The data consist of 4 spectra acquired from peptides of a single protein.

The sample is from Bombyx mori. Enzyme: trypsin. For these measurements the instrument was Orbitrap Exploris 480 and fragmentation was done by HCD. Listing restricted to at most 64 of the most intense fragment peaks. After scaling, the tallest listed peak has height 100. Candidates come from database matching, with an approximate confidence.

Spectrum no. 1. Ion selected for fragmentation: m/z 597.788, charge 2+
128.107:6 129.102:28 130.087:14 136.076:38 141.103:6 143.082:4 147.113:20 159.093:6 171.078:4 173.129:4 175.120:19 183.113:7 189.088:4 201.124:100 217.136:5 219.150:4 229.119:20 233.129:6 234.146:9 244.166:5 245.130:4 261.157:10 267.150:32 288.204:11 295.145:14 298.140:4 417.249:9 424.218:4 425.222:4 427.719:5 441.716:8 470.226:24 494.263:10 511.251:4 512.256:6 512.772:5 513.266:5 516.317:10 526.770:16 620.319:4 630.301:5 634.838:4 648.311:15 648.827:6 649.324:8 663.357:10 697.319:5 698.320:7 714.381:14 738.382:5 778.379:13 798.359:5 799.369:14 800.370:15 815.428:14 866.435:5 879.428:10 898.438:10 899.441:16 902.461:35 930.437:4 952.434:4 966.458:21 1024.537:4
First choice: DLSTDM[+15.9949]VELR (prob. 99%)
Marked peaks:
128.107 6 unassigned
129.102 28 unassigned
130.087 14 unassigned
136.076 38 unassigned
141.103 6 unassigned
143.082 4 unassigned
147.113 20 unassigned
159.093 6 unassigned
171.078 4 unassigned
173.129 4 unassigned
175.120 19 y1
183.113 7 unassigned
189.088 4 unassigned
201.124 100 a2
217.136 5 unassigned
219.150 4 unassigned
229.119 20 b2
233.129 6 unassigned
234.146 9 unassigned
244.166 5 unassigned
245.130 4 unassigned
261.157 10 unassigned
267.150 32 unassigned
288.204 11 y2
295.145 14 unassigned
298.140 4 b3-H2O
417.249 9 y3
424.218 4 unassigned
425.222 4 unassigned
427.719 5 unassigned
441.716 8 unassigned
470.226 24 unassigned
494.263 10 unassigned
511.251 4 unassigned
512.256 6 unassigned
512.772 5 unassigned
513.266 5 unassigned
516.317 10 y4
526.770 16 unassigned
620.319 4 unassigned
630.301 5 unassigned
634.838 4 unassigned
648.311 15 unassigned
648.827 6 unassigned
649.324 8 unassigned
663.357 10 y5
697.319 5 unassigned
698.320 7 unassigned
714.381 14 y6-CH4SO
738.382 5 unassigned
778.379 13 y6
798.359 5 unassigned
799.369 14 unassigned
800.370 15 unassigned
815.428 14 y7-CH4SO
866.435 5 unassigned
879.428 10 y7
898.438 10 unassigned
899.441 16 unassigned
902.461 35 y8-CH4SO
930.437 4 unassigned
952.434 4 unassigned
966.458 21 y8
1024.537 4 unassigned

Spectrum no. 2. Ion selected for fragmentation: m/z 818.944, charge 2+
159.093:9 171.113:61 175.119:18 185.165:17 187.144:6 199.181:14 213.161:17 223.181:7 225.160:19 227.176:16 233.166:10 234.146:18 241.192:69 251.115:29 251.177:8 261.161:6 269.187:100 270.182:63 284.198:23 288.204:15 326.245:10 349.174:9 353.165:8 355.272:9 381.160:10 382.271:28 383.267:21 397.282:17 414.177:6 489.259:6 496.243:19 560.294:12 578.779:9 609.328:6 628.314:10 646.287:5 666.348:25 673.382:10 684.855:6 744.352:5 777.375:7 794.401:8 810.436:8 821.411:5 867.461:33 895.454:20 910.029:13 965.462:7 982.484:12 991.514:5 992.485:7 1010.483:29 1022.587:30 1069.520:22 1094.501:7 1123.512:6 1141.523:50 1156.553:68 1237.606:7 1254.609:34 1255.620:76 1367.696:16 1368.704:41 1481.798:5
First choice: VAVLLMDTQGLFDSK (prob. 90%)
Marked peaks:
159.093 9 unassigned
171.113 61 b2
175.119 18 unassigned
185.165 17 unassigned
187.144 6 unassigned
199.181 14 unassigned
213.161 17 unassigned
223.181 7 unassigned
225.160 19 unassigned
227.176 16 unassigned
233.166 10 unassigned
234.146 18 y2
241.192 69 unassigned
251.115 29 unassigned
251.177 8 unassigned
261.161 6 unassigned
269.187 100 unassigned
270.182 63 b3
284.198 23 internal-AVL
288.204 15 unassigned
326.245 10 internal-VLL
349.174 9 y3
353.165 8 unassigned
355.272 9 a4
381.160 10 unassigned
382.271 28 unassigned
383.267 21 b4
397.282 17 internal-AVLL
414.177 6 unassigned
489.259 6 unassigned
496.243 19 y4
560.294 12 unassigned
578.779 9 unassigned
609.328 6 y5
628.314 10 unassigned
646.287 5 unassigned
666.348 25 y6
673.382 10 unassigned
684.855 6 unassigned
744.352 5 unassigned
777.375 7 y7-NH3
794.401 8 y7
810.436 8 unassigned
821.411 5 unassigned
867.461 33 unassigned
895.454 20 y8
910.029 13 unassigned
965.462 7 unassigned
982.484 12 unassigned
991.514 5 unassigned
992.485 7 unassigned
1010.483 29 y9
1022.587 30 unassigned
1069.520 22 unassigned
1094.501 7 unassigned
1123.512 6 y10-H2O
1141.523 50 y10
1156.553 68 unassigned
1237.606 7 unassigned
1254.609 34 y11
1255.620 76 unassigned
1367.696 16 y12
1368.704 41 unassigned
1481.798 5 unassigned

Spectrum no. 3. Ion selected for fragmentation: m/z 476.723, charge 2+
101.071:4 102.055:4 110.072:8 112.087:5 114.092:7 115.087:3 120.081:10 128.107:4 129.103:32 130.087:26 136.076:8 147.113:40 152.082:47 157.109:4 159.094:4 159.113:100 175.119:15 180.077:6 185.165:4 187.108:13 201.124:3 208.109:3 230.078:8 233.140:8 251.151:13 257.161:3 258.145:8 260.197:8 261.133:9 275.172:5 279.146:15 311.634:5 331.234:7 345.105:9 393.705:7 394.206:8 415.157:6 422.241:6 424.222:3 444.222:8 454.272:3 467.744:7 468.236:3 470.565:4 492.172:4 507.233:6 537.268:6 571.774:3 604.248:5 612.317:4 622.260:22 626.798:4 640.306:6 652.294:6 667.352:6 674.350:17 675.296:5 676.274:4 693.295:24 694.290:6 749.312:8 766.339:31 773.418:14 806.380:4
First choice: SVNDDFQK (prob. 99%)
Marked peaks:
101.071 4 Imm-Q
102.055 4 unassigned
110.072 8 unassigned
112.087 5 unassigned
114.092 7 unassigned
115.087 3 unassigned
120.081 10 Imm-F
128.107 4 unassigned
129.103 32 y1-H2O
130.087 26 y1-NH3
136.076 8 unassigned
147.113 40 y1
152.082 47 unassigned
157.109 4 unassigned
159.094 4 unassigned
159.113 100 a2
175.119 15 unassigned
180.077 6 unassigned
185.165 4 unassigned
187.108 13 b2
201.124 3 unassigned
208.109 3 unassigned
230.078 8 unassigned
233.140 8 unassigned
251.151 13 unassigned
257.161 3 y2-H2O
258.145 8 y2-NH3
260.197 8 unassigned
261.133 9 unassigned
275.172 5 y2
279.146 15 unassigned
311.634 5 unassigned
331.234 7 unassigned
345.105 9 internal-NDD
393.705 7 unassigned
394.206 8 unassigned
415.157 6 unassigned
422.241 6 y3
424.222 3 unassigned
444.222 8 unassigned
454.272 3 unassigned
467.744 7 unassigned
468.236 3 unassigned
470.565 4 unassigned
492.172 4 internal-NDDF
507.233 6 unassigned
537.268 6 y4
571.774 3 unassigned
604.248 5 unassigned
612.317 4 unassigned
622.260 22 unassigned
626.798 4 unassigned
640.306 6 unassigned
652.294 6 y5
667.352 6 unassigned
674.350 17 unassigned
675.296 5 unassigned
676.274 4 unassigned
693.295 24 unassigned
694.290 6 unassigned
749.312 8 y6-NH3
766.339 31 y6
773.418 14 unassigned
806.380 4 unassigned

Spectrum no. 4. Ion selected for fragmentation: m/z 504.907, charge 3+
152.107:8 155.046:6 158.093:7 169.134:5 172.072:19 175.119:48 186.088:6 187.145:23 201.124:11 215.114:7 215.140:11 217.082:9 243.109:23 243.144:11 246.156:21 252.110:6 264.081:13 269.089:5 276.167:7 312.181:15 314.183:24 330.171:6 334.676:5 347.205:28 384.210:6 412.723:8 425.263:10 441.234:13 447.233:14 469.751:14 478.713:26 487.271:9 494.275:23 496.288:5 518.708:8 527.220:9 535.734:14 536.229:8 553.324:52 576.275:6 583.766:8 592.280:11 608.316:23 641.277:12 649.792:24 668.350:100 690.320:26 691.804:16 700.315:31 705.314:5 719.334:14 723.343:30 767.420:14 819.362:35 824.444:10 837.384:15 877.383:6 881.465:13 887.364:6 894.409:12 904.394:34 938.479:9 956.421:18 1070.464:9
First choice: LTDLNHENEGNTR (prob. 99%)
Marked peaks:
152.107 8 unassigned
155.046 6 unassigned
158.093 7 y1-NH3
169.134 5 unassigned
172.072 19 unassigned
175.119 48 y1
186.088 6 unassigned
187.145 23 a2
201.124 11 unassigned
215.114 7 y4-H2O²⁺
215.140 11 b2
217.082 9 unassigned
243.109 23 unassigned
243.144 11 unassigned
246.156 21 unassigned
252.110 6 unassigned
264.081 13 unassigned
269.089 5 unassigned
276.167 7 y2
312.181 15 unassigned
314.183 24 unassigned
330.171 6 b3
334.676 5 unassigned
347.205 28 unassigned
384.210 6 unassigned
412.723 8 unassigned
425.263 10 unassigned
441.234 13 unassigned
447.233 14 y4
469.751 14 unassigned
478.713 26 y8²⁺
487.271 9 unassigned
494.275 23 unassigned
496.288 5 unassigned
518.708 8 unassigned
527.220 9 y9-NH3²⁺
535.734 14 y9²⁺
536.229 8 unassigned
553.324 52 unassigned
576.275 6 y5
583.766 8 y10-NH3²⁺
592.280 11 y10²⁺
608.316 23 unassigned
641.277 12 y11-NH3²⁺
649.792 24 y11²⁺
668.350 100 unassigned
690.320 26 y6
691.804 16 y12-NH3²⁺
700.315 31 y12²⁺
705.314 5 unassigned
719.334 14 unassigned
723.343 30 unassigned
767.420 14 unassigned
819.362 35 y7
824.444 10 unassigned
837.384 15 unassigned
877.383 6 unassigned
881.465 13 unassigned
887.364 6 unassigned
894.409 12 unassigned
904.394 34 unassigned
938.479 9 unassigned
956.421 18 y8
1070.464 9 y9
Likely interfering peptide: AGGGVDGAIHR (2+, m/z 505.26): 186.088 [b3], 243.109 [b4], 312.181 [y2], 425.263 [y3], 553.324 [y5], 668.350 [y6], 767.420 [y7], 824.444 [y8], 881.465 [y9], 938.479 [y10]

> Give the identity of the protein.
GB1/RHD3-type G domain-containing protein (101742225, A0A8R1WMJ9).

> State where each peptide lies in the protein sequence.
VAVLLMDTQGLFDSK (120-134), DLSTDMVELR (225-234), LTDLNHENEGNTR (491-503), SVNDDFQK (636-643).

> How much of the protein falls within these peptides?
Covered residues: 46/751 (6%).